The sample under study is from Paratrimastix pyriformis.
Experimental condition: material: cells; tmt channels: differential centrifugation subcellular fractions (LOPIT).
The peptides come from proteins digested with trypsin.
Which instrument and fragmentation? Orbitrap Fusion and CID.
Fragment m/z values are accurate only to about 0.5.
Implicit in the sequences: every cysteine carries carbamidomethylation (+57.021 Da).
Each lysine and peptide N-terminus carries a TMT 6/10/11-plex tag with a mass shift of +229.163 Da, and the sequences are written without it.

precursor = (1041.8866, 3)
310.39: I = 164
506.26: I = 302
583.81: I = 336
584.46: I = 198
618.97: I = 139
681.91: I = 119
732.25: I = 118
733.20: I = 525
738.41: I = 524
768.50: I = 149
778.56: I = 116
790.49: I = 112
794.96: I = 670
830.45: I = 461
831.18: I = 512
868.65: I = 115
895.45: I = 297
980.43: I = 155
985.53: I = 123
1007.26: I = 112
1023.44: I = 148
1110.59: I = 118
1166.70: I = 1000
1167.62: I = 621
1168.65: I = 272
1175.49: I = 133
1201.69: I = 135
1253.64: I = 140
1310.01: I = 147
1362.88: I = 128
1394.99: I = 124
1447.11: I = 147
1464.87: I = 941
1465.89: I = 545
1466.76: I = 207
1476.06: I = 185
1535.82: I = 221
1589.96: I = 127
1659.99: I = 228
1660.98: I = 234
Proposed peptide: ICFQFQIPVLLAPAEGSQYIIDESR [confident, 99%]
Mods: only the fixed ones
Taxon: Paratrimastix pyriformis
Peak annotations: 310.39 -> y5++; 506.26 -> y4; 584.46 -> y10++; 681.91 -> b9++; 733.20 -> y13++; 738.41 -> b10++; 768.50 -> y14++; 778.56 -> b4; 794.96 -> b11++; 830.45 -> b12++; 895.45 -> y7; 1023.44 -> y8; 1110.59 -> y9; 1166.70 -> b7; 1167.62 -> y10; 1168.65 -> y10 13C; 1253.64 -> b20++; 1310.01 -> b21++; 1362.88 -> b9; 1464.87 -> y13; 1465.89 -> y13 13C; 1535.82 -> y14; 1659.99 -> b12; 1660.98 -> b12 13C